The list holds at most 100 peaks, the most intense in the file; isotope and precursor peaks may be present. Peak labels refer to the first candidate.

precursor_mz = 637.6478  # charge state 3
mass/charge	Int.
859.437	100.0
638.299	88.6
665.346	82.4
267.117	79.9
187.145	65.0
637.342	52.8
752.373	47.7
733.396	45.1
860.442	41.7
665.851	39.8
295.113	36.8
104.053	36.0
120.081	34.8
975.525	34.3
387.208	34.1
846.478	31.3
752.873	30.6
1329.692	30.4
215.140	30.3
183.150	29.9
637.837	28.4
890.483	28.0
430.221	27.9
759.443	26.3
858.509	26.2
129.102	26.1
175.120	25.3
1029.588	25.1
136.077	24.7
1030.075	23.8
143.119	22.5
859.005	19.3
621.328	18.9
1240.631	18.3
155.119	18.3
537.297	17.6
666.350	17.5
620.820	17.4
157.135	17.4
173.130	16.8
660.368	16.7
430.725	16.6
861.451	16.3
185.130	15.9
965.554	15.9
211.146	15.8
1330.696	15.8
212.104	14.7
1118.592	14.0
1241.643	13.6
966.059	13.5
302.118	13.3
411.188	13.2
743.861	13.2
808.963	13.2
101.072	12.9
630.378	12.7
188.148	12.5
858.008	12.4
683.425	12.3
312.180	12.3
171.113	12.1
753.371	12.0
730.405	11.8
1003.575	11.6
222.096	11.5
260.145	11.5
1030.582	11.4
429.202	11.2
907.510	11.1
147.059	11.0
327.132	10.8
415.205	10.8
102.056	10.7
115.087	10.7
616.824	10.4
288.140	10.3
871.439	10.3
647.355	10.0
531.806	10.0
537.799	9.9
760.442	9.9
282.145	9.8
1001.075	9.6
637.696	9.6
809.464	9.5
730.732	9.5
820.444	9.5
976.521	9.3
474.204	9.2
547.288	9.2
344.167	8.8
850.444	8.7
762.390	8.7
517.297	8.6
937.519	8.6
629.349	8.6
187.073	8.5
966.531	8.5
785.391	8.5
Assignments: y1 +R at 175.12; y4 +DKE at 547.29; y5 +L at 660.37; y6 +V at 759.44; y7 +M at 890.48; y8 +L at 1003.58; y9 +D at 1118.59; y10(2+) +N at 616.82; y11 +P at 1329.69; y11(2+) at 665.35; y12(2+) +C[Propionamide] at 752.37; b2 +MY at 295.11; y12-NH3(2+) at 743.86; a2 at 267.12; int PND at 327.13; int NDLM at 474.20; imm E at 102.06; imm M at 104.05; imm Y at 136.08; y11(2+) isotope at 665.85; y11(2+) 2nd isotope at 666.35; y12(2+) isotope at 752.87; y12(2+) 2nd isotope at 753.37; y6 isotope at 760.44; y11 isotope at 1330.70
Top hit: MYIC[Propionamide]PNDLMVLDKER [confident]
Modified residues: propionamide on C4; Chemical formula: C82H135N21O25S3; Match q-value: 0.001; Observed mass: 1909.922 Da; Peptide ends: one end was not made by the enzyme

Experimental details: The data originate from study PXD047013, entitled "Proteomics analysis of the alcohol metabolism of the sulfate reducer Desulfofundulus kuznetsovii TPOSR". The analysed material came from Desulfofundulus sp. TPOSR. Recorded for this sample: strain: TPOSR (DSM 110707); genome: GCF_011393055.1; material: cells; treatment: lactate (20 mM) as electron donor; time: mid-exponential phase. Digestion: trypsin. Spectra from Orbitrap Exploris 480, fragmentation method HCD.